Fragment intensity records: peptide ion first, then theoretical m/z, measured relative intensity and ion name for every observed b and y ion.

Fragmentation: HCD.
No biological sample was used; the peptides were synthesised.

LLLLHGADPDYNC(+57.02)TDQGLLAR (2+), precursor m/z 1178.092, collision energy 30
175.119 (15.0) [y1]
227.175 (49.0) [b2]
340.259 (51.0) [b3]
359.240 (5.0) [y3]
529.346 (5.0) [y5]
590.402 (30.0) [b5]
647.424 (17.0) [b6]
657.404 (66.0) [y6]
718.461 (17.0) [b7]
772.431 (7.0) [y7]
833.488 (78.0) [b8]
951.924 (53.0) [y17²⁺]
1008.466 (16.0) [y18²⁺]
1045.568 (8.0) [b10]
1065.008 (16.0) [y19²⁺]
1147.552 (18.0) [y10]
1310.616 (37.0) [y11]
1522.695 (100.0) [y13]
1637.722 (7.0) [y14]
1765.781 (24.0) [y16]

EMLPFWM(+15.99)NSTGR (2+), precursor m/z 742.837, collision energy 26
175.119 (5.0) [y1]
232.140 (2.0) [y2]
261.090 (29.0) [b2]
374.174 (5.0) [b3]
420.220 (1.0) [y4]
434.193 (2.0) [y7²⁺]
507.727 (1.0) [y8²⁺]
534.263 (4.0) [y5]
556.253 (100.0) [y9²⁺]
612.795 (25.0) [y10²⁺]
681.298 (6.0) [y6]
804.375 (1.0) [b6]
867.378 (10.0) [y7]
1014.446 (6.0) [y8]
1111.499 (49.0) [y9]
1224.583 (2.0) [y10]

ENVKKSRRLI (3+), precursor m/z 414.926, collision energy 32
244.093 (9.4) [b2]
322.714 (8.3) [y5²⁺]
386.761 (47.9) [y6²⁺]
401.287 (3.1) [y3]
450.809 (100.0) [y7²⁺]
499.796 (4.2) [b8²⁺]
500.343 (82.3) [y8²⁺]
556.338 (15.6) [b9²⁺]
557.364 (49.0) [y9²⁺]

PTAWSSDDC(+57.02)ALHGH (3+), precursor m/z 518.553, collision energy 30
199.108 (65.0) [b2]
270.145 (33.0) [b3]
347.658 (20.0) [y6²⁺]
405.172 (19.0) [y7²⁺]
456.224 (10.0) [b4]
462.685 (7.0) [y8²⁺]
506.201 (29.0) [y9²⁺]
543.256 (9.0) [b5]
549.717 (88.0) [y10²⁺]
642.757 (94.0) [y11²⁺]
678.275 (78.0) [y12²⁺]
694.309 (18.0) [y6]
728.799 (44.0) [y13²⁺]
809.336 (26.0) [y7]
860.342 (13.0) [b8]
924.363 (23.0) [y8]
1011.395 (43.0) [y9]
1098.427 (100.0) [y10]

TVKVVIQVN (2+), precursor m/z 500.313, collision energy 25
133.061 (98.0) [y1]
201.123 (21.0) [b2]
232.129 (59.0) [y2]
320.723 (3.0) [b6²⁺]
360.188 (13.0) [y3]
384.753 (75.0) [b7²⁺]
428.287 (15.0) [b4]
434.287 (11.0) [b8²⁺]
473.272 (10.0) [y4]
527.355 (32.0) [b5]
572.340 (2.0) [y5]
640.439 (42.0) [b6]
671.409 (3.0) [y6]
768.498 (100.0) [b7]
799.504 (26.0) [y7]
867.566 (41.0) [b8]